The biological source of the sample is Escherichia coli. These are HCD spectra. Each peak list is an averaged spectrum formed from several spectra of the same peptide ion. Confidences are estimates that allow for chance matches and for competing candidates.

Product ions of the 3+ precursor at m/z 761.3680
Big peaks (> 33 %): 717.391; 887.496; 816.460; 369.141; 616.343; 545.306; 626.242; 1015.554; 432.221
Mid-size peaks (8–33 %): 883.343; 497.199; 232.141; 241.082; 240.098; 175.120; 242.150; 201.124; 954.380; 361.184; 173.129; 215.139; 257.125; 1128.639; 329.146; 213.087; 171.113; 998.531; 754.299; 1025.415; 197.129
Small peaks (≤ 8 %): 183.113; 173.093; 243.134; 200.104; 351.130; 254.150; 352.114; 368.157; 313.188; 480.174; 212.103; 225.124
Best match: Q[Gln->pyro-Glu]EQQEQEAAELQAVTAIAEGR, 0.99
Modified residues: cyclisation to pyroglutamate on Q1; Theoretical neutral mass: 2281.0822 Da; Intensity explained: 95%; Bond coverage: 19 of 20; Protein: DNA-directed RNA polymerase subunit omega (rpoZ, P0A800); Residues: 70-90; Taxon: Escherichia coli
Assignments:
175.120: y1
232.141: y2
361.184: y3
432.221: y4
545.306: y5
616.343: y6
717.391: y7
816.460: y8
887.496: y9
1015.554: y10
1128.639: y11
241.082: b2
369.141: b3
497.199: b4
626.242: b5
754.299: b6
883.343: b7
954.380: b8
1025.415: b9
998.531: y10-NH3
351.130: b3-H2O
352.114: b3-NH3
480.174: b4-NH3
213.087: a2
171.113: internal-AV
173.093: internal-TA
173.129: internal-VT-CO
183.113: internal-VT-H2O
200.104: internal-QA
201.124: internal-VT
215.139: internal-EL-CO
225.124: internal-EL-H2O
242.150: internal-LQ
243.134: internal-EL
257.125: internal-QQ
313.188: internal-LQA
329.146: internal-QEA